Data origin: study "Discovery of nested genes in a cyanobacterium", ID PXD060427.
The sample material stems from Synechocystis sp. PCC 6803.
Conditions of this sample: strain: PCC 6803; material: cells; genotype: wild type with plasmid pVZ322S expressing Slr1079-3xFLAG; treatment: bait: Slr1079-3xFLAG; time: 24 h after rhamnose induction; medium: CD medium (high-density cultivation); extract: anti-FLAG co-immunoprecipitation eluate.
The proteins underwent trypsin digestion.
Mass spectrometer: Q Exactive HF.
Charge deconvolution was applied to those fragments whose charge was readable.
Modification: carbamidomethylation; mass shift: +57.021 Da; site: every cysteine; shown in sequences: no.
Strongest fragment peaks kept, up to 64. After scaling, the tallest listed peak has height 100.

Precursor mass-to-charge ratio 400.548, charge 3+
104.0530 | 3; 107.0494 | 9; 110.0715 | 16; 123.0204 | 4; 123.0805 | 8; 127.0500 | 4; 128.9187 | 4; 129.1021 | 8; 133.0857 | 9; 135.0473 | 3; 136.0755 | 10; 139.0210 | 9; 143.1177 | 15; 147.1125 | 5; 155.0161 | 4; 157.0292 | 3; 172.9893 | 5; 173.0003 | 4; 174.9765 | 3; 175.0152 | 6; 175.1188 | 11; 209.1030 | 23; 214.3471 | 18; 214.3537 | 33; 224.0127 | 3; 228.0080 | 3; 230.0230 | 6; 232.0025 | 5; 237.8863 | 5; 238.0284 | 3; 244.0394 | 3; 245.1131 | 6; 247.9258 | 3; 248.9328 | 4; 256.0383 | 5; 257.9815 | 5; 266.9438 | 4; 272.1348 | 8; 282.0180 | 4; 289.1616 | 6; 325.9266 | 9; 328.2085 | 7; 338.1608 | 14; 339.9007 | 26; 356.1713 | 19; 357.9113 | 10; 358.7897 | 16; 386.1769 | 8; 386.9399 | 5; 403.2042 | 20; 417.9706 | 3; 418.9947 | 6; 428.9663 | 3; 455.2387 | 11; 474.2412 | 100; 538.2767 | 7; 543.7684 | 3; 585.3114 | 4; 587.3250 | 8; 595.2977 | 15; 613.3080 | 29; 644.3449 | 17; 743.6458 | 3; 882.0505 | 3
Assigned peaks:
| m/z | ion |
|---|---|
| 175.1188 | y_1 |
| 289.1616 | y_2 |
| 403.2042 | y_3 |
| 474.2412 | y_4 |
| 587.3250 | y_5 |
| 644.3449 | y_6 |
| 209.1030 | b_2 |
| 356.1713 | b_3 |
| 455.2387 | b_4 |
| 613.3080 | b_6 |
| 272.1348 | y_2-NH3 |
| 386.1769 | y_3-NH3 |
| 338.1608 | b_3-H2O |
| 538.2767 | b_5-H2O |
| 595.2977 | b_6-H2O |
| 585.3114 | a_6 |
| 110.0715 | immonium H |
Matches:
* HAFVTGIANNR (very high, 99%)
Formula: C52H82N18O15
Share of listed intensity explained: 50%
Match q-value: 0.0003
Protein match: Enoyl-[acyl-carrier-protein] reductase [NADH] FabI (fabI, P73016)
Protein positions: 8-18
Protein's organism: Synechocystis sp.
Precursor neutral mass: 1198.622 Da
Order not fixed by the main ion series: H1-A2